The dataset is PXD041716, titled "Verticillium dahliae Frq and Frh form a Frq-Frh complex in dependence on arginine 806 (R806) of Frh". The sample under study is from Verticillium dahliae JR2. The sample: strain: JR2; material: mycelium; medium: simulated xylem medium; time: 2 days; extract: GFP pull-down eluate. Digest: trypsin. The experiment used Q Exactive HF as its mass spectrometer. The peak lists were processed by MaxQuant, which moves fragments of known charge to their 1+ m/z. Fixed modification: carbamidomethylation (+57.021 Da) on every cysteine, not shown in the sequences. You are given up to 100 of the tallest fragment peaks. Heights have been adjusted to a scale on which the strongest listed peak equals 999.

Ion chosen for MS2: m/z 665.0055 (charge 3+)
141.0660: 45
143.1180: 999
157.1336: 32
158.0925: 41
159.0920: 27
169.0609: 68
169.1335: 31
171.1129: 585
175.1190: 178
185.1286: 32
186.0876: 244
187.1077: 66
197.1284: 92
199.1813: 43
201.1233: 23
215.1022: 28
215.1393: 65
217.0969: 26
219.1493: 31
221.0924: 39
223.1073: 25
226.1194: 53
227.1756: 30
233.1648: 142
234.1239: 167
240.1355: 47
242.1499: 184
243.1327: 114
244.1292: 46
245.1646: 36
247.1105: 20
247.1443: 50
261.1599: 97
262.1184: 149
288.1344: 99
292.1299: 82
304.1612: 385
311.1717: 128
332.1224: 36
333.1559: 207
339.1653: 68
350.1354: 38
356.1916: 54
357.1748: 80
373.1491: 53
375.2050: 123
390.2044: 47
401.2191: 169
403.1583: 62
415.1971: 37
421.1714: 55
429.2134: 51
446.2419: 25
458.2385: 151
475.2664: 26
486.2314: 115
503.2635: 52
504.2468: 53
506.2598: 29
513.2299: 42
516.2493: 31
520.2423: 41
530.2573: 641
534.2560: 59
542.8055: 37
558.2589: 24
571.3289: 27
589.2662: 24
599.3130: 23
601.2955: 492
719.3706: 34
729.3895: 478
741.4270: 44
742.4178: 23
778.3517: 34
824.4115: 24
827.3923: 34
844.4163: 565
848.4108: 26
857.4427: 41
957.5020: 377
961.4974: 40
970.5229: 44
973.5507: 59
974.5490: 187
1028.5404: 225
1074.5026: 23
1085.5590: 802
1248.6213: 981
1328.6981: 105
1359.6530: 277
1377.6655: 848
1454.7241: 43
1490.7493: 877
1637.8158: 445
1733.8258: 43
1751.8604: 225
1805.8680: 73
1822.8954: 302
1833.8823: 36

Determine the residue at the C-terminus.
R = arginine.

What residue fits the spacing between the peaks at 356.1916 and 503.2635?
Observed 147.0719, residue mass 147.0684, matched to phenylalanine (F).

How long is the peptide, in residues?
18 residues.

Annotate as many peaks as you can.
y1 +R at 175.12 | y2 +E at 304.16 | y4 +PE at 530.26 | y5 +A at 601.30 | y6 +K at 729.39 | y7 +D at 844.42 | y8 +I at 957.50 | y9 +A at 1028.54 | y10 +G at 1085.56 | y11 +Y at 1248.62 | y12 +E at 1377.67 | y13 +L at 1490.75 | y14 +F at 1637.82 | y15 +N at 1751.86 | y16 +A at 1822.90 | b2 +GL at 171.11 | b3 +A at 242.15 | b4 +N at 356.19 | b5 +F at 503.26 | y1-NH3 at 158.09 | y3-H2O at 415.20 | y4-NH3 at 513.23 | y7-NH3 at 827.39 | y9-NH3^2 at 506.26 | y12-H2O at 1359.65 | y16-NH3 at 1805.87 | b4-NH3 at 339.17 | b5-NH3 at 486.23 | b6-NH3 at 599.31 | a2 at 143.12 | a5 at 475.27 | internal-LA-CO at 157.13 | internal-LA at 185.13 | internal-AN at 186.09 | internal-LE-CO at 215.14 | internal-YG at 221.09 | internal-FL-CO at 233.16 | internal-NF-CO at 234.12 | internal-LE at 243.13 | internal-DK at 244.13 | internal-FL at 261.16 | internal-NF at 262.12 | internal-YGA at 292.13 | internal-EYG-H2O at 332.12 | internal-ANF at 333.16 | internal-EYG at 350.14 | internal-GAID at 357.17 | internal-NFL at 375.21 | internal-FLE at 390.20 | internal-EYGA at 421.17 | internal-LANF at 446.24 | internal-NFLE at 504.25

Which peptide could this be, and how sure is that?
- GLANFLEYGAIDKAPEER, 99%

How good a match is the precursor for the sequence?
The mass error is -0.3 ppm, as the calculated m/z is 665.0057.

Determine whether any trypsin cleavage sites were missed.
The peptide has 1, after K13.

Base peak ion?
m/z 143.1180 corresponds to a2, i.e. the first 2 residues (GL), charge 1+, minus CO.